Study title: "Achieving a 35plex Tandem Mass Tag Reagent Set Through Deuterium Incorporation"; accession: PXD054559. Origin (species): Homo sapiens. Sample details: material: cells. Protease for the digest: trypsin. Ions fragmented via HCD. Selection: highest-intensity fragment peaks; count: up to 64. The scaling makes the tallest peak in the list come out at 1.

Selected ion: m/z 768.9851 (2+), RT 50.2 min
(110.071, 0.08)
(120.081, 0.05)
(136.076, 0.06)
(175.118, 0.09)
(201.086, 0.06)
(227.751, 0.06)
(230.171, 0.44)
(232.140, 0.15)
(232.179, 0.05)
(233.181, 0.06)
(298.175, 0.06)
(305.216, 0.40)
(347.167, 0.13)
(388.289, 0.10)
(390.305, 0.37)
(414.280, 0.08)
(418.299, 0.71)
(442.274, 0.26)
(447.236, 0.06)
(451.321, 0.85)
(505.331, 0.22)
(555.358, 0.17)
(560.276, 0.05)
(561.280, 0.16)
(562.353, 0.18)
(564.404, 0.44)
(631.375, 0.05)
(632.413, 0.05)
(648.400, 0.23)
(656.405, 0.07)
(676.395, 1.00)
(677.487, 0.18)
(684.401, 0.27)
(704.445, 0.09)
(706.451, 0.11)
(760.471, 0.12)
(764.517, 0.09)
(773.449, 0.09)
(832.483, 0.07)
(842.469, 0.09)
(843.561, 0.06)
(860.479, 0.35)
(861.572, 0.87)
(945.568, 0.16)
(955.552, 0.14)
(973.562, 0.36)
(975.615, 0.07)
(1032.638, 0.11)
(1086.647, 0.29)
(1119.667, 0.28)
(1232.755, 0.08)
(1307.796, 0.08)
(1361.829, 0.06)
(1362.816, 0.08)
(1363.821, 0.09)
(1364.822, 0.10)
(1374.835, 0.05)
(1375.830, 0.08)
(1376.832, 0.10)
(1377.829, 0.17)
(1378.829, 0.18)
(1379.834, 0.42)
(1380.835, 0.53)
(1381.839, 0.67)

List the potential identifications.
  [+304.2071]-ISGNPSLIK[+304.2071] [99%]

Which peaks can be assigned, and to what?
* 298.18 = PSL internal
* 305.22 = intact tag
* 390.31 = a1
* 418.30 = b1
* 451.32 = y1
* 505.33 = b2
* 562.35 = b3
* 564.40 = y2
* 648.40 = a4
* 676.40 = b4
* 677.49 = y3
* 760.47 = p-NH3²⁺
* 764.52 = y4
* 773.45 = b5
* 832.48 = a6
* 842.47 = b6-H2O
* 843.56 = y5-H2O
* 860.48 = b6
* 861.57 = y5
* 945.57 = a7
* 955.55 = b7-H2O
* 973.56 = b7
* 975.62 = y6
* 1032.64 = y7
* 1086.65 = b8
* 1119.67 = y8